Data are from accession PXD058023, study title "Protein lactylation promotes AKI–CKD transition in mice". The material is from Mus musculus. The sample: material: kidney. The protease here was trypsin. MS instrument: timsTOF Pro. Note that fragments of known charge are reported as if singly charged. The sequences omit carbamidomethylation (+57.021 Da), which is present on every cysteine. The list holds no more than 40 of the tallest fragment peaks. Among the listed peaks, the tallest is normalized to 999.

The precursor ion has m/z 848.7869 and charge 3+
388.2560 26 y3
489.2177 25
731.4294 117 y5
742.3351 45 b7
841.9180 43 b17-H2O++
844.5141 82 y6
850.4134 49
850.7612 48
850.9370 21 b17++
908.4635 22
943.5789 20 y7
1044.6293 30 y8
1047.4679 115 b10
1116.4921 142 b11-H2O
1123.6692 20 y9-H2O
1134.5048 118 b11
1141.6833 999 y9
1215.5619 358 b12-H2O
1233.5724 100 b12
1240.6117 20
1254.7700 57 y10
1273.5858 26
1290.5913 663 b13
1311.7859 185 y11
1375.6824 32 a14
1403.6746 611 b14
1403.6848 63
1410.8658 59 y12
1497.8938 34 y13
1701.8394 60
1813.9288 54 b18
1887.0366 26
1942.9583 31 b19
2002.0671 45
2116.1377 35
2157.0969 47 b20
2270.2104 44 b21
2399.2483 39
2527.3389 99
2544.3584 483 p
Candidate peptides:
1. HVGGPMYYAASVGLPTVLEK(hib)LQK - fairly confident, 90%
Modified residues: hydroxyisobutyrylation on K20
Molecular formula: C117H186N28O33S
Monoisotopic mass: 2543.3458 Da
Error: -2.7 ppm
Intensity explained: 89%
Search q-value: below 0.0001
Protein match: Peroxisomal bifunctional enzyme (Ehhadh, Q9DBM2)
Taxon: Mus musculus
Residues the ladder does not order: H1-Y7, Y8-A10, Q22-K23